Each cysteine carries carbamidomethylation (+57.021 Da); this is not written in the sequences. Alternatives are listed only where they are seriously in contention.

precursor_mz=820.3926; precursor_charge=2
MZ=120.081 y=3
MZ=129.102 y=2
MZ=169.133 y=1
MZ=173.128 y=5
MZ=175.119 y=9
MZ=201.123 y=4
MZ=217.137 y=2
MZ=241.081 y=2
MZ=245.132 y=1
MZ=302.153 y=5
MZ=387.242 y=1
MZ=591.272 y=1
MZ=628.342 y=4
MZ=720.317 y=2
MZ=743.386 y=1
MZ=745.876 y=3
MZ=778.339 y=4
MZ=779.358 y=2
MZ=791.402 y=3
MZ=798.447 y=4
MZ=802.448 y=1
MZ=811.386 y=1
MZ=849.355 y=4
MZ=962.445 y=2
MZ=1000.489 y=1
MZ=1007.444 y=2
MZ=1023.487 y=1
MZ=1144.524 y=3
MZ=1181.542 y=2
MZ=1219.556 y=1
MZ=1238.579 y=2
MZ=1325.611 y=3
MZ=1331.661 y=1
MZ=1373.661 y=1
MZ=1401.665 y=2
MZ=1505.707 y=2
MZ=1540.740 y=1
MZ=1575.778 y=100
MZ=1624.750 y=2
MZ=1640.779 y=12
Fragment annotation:
175.119: y1 +R
245.132: b2 +IM
302.153: b3 +G
778.339: b7
798.447: y7-CH4SO
1331.661: y12-CH4SO
1401.665: b13-CH4SO
217.137: a2
811.386: parent-H2O²⁺
Proposed peptide: IMGIPEDEQM[Oxidation]GLLR with a sodium ion in place of a proton (+21.982 Da); the site is not settled [25%]

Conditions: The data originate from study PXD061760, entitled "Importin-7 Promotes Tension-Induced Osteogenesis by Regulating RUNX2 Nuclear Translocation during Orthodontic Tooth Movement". The origin of the sample is Rattus norvegicus. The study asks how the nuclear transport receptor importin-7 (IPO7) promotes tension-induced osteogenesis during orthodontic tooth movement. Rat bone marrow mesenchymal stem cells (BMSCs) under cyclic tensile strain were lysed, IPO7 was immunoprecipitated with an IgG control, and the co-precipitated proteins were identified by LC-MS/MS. Recorded for this sample: material: bone marrow mesenchymal stem cells (lysate); pull-down: IgG control; extract: immunoprecipitate. Digestion of the proteins employed trypsin. Instrument = Q Exactive. Multiply charged fragments may be listed at their singly charged m/z, since the data were charge-deconvoluted.